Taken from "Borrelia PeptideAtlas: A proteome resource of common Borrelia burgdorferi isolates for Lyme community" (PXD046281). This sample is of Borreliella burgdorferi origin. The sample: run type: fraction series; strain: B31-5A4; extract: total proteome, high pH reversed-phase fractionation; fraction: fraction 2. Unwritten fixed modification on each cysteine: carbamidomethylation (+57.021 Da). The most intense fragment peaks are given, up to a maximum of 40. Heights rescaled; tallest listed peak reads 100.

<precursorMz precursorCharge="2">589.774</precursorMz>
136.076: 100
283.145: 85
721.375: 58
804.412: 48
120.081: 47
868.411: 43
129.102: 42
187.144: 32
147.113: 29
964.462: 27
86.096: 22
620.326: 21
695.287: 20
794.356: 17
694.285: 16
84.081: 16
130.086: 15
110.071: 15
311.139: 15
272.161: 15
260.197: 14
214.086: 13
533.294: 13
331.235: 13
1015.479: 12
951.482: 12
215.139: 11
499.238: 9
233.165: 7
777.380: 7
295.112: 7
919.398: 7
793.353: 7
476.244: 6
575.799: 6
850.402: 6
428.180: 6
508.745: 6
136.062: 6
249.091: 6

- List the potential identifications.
  YFM[+15.9949]TSSDALK (99%)

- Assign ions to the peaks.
  84.08 immonium K-NH3 | 86.10 immonium L/I | 120.08 immonium F | 129.10 y1-H2O | 130.09 y1-NH3 | 136.08 immonium Y | 147.11 y1 | 249.09 int(M[+15.9949]T) | 260.20 y2 | 283.15 a2 | 295.11 int(FM[+15.9949]) | 311.14 b2 | 331.24 y3 | 499.24 y9-H2O^2 | 533.29 y5 | 620.33 y6 | 721.38 y7 | 804.41 y8-CH4SO | 850.40 y8-H2O | 868.41 y8 | 951.48 y9-CH4SO | 1015.48 y9

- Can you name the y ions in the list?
  y1, y2, y3, y5, y6, y7, y8 and y9.